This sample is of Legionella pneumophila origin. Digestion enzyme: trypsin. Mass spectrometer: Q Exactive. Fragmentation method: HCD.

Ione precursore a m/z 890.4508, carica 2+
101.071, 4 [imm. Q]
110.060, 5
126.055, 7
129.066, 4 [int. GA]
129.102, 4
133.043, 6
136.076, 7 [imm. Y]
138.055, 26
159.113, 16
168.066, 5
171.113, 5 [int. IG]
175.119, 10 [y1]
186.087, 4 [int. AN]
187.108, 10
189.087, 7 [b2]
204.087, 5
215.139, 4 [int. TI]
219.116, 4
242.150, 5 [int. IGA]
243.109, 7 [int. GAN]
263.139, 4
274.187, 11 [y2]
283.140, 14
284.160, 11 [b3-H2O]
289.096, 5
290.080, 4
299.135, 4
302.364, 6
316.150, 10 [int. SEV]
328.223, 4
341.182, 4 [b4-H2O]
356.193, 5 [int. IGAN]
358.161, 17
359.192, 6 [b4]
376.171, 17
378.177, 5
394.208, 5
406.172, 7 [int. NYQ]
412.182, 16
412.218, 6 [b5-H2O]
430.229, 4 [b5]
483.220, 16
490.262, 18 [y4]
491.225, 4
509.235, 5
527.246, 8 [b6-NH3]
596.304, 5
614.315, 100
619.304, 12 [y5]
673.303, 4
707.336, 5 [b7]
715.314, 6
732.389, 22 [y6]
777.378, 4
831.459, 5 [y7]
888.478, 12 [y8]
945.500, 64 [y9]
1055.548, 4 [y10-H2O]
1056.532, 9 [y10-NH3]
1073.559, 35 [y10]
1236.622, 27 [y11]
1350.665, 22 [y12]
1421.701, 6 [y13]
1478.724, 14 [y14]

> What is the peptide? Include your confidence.
STIGANYQGGVLESEVR - almost certain

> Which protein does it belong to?
Heme A synthase (JBJ86_08890, A0AAN5PJK5), residues 232 to 248; number of other genes with the same peptide: 1.

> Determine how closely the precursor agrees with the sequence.
Theoretical m/z = 890.4472, thus error = +4.0 ppm.

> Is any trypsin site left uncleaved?
None present.